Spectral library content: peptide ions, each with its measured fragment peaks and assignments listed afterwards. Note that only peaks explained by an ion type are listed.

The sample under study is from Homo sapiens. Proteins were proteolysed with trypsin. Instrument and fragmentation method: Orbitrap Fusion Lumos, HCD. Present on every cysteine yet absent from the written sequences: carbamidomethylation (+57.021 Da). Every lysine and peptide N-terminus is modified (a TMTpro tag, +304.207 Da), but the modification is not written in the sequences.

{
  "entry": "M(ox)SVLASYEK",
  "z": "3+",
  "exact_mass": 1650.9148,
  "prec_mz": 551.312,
  "masses": [136.0755, 223.1073, 251.1022, 265.1179, 281.6793, 293.1129, 305.2141, 372.2162, 451.3196, 452.2494, 475.2832, 521.2709, 539.2816, 562.3515, 574.3516, 580.3621, 610.3550, 620.3391, 638.3497, 687.4353, 743.4253, 751.4337, 758.4722, 812.4470, 822.4707, 830.4573, 845.5045, 883.4838, 891.4921, 901.4940, 909.5026, 1014.5776],
  "heights": [52, 26, 7, 7, 7, 7, 8, 5, 100, 16, 4, 10, 29, 16, 10, 95, 9, 5, 84, 11, 30, 39, 7, 4, 19, 29, 4, 5, 29, 15, 15, 4],
  "ion": ["Imm-Y", "int. SY-CO", "int. SY", "int. YE-CO", "y2-H2O++", "int. YE", "whole tag", "y3++", "y1", "b1", "b2-CH4SO", "b2-H2O", "b2", "y2-H2O", "b3-CH4SO", "y2", "a3", "b3-H2O", "b3", "b4-CH4SO", "y3", "b4", "b5-CH4SO", "y4-H2O", "b5", "y4", "b6-CH4SO", "y5-H2O", "b6-H2O", "y5", "b6", "y6"]
}
ID confidence: 99%